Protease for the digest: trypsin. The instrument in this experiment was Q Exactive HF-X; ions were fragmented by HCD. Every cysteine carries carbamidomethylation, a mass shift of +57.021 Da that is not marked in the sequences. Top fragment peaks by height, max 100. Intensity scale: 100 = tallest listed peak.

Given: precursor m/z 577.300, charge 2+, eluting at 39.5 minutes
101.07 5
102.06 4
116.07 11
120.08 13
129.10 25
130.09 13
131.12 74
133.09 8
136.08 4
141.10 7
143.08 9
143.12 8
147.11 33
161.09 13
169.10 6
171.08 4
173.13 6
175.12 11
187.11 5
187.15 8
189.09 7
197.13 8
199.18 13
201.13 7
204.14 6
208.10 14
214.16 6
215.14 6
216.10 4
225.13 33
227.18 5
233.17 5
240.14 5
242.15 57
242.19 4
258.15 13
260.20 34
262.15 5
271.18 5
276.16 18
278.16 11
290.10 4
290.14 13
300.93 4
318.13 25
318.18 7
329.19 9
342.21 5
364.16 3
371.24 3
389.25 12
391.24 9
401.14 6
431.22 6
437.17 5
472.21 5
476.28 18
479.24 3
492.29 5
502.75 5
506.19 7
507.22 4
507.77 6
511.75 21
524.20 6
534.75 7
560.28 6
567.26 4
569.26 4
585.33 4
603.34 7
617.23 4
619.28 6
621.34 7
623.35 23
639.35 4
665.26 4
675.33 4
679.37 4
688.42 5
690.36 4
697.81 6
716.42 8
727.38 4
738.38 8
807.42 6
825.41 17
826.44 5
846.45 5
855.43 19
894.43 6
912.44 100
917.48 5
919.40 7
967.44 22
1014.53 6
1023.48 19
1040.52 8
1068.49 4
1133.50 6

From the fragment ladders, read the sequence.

For the precursor at m/z 577.300 in charge state 2+, the neutral mass is 1152.585 Da.

y series, reading in from the C-terminus, initial value water plus a proton (19.018):
y1 147.11: +128.09 = K
y2 276.16: +129.05 = E
y3 389.25: +113.09 = L/I
y4 476.28: +87.03 = S
y5 623.35: +147.07 = F
y6 738.38: +115.03 = D
y7 825.41: +87.03 = S
y8 912.44: +87.03 = S
What remains between the final y ion and the whole peptide (MH+)? 241.15 = tentatively L/I + Q, order unknown

b ions in order from the N-terminus, measured from a proton (1.007):
b2 242.15: +241.14 = tentatively L/I + Q, order unknown
b3 329.19: +87.04 = S

These steps get as far as <241.14>SSDFSLEK, leaving the gaps open. Any L could be I.

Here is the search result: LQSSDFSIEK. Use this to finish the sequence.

LQ accounts for the 241.14 gap (calc. 241.143).
Total: 1152.566 Da calculated, 1152.585 Da from the precursor.

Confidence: near certain
What each peak is: 101.07 [immonium Q]; 102.06 [immonium E]; 120.08 [immonium F]; 129.10 [y1-H2O]; 130.09 [y1-NH3]; 147.11 [y1]; 214.16 [a2]; 225.13 [b2-NH3]; 242.15 [b2]; 258.15 [y2-H2O]; 276.16 [y2]; 290.10 [int. SSD]; 329.19 [b3]; 371.24 [y3-H2O]; 389.25 [y3]; 437.17 [int. SSDF]; 476.28 [y4]; 511.75 [y9-H2O 2+]; 623.35 [y5]; 738.38 [y6]; 825.41 [y7]; 894.43 [y8-H2O]; 912.44 [y8]; 1023.48 [y9-NH3]